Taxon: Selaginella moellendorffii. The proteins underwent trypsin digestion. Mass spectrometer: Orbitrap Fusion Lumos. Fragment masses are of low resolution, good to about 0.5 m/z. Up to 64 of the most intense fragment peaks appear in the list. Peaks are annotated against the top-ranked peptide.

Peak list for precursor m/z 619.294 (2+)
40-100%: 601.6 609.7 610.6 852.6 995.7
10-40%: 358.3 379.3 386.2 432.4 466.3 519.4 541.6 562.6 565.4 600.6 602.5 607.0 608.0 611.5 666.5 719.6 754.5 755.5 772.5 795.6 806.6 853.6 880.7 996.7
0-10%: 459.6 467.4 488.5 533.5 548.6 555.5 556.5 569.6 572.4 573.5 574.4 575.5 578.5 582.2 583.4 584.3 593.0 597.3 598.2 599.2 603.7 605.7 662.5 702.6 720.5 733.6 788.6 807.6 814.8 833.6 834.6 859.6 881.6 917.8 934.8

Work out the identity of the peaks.
379.3 y3 +FGR, 466.3 y4 +S, 565.4 y5 +V, 666.5 y6 +T, 795.6 y7 +E, 852.6 y8 +G, 533.5 y10^2 +NV, 386.2 b4, 572.4 b6 +GE, 772.5 b8 +TV, 859.6 b9 +S, 754.5 b8-H2O, 755.5 b8-NH3, 358.3 a4, 610.6 precursor-H2O^2, 467.4 y4 M+1, 853.6 y8 M+1

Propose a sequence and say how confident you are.
#1 GDNVGETVSFGR: confident

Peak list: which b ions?
b4, b6, b8 and b9.